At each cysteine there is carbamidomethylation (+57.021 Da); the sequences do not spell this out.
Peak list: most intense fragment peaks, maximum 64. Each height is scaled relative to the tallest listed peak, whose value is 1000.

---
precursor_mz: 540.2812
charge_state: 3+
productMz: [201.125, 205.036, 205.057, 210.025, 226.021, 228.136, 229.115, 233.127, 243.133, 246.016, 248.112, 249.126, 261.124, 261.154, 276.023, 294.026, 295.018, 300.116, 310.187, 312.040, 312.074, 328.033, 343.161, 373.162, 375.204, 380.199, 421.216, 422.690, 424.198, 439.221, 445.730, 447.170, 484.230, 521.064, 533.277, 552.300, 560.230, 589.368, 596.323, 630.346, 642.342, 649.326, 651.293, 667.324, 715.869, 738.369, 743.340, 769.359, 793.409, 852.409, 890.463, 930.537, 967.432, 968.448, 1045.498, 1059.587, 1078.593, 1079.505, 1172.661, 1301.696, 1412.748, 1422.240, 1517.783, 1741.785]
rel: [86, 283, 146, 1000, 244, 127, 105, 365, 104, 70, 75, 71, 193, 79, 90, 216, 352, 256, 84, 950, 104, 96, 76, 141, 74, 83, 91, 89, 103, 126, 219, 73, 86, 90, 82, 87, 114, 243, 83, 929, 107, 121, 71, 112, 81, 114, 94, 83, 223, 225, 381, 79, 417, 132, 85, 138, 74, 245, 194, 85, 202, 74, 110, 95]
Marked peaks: 589.368 [y5] | 930.537 [y8 +NNL] | 1059.587 [y9 +E] | 1172.661 [y10 +I] | 1301.696 [y11 +E] | 715.869 [y12++ +E] | 1517.783 [y13 +S] | 447.170 [b4] | 642.342 [y11-H2O++] | 1412.748 [y12-H2O] | 300.116 [b3-H2O]
Matches: {"TSEEIENNLLSNKK": 0.90}
PTMs: none; Calculated monoisotopic mass: 1617.8210 Da; Mass error: +0.5 ppm; Explained intensity: 14%; Organism: Saccharomyces cerevisiae; Precursor neutral mass: 1617.822 Da; Stretches of unproven order: N7-L9, L10-K14

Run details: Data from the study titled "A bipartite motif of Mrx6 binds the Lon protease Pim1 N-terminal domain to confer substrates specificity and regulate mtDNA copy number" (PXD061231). Sample: Saccharomyces cerevisiae. Experimental condition: material: mitochondria. For digestion, trypsin was used. The spectra were recorded on impact II. Multiply charged fragments may be listed at their singly charged m/z, since the data were charge-deconvoluted.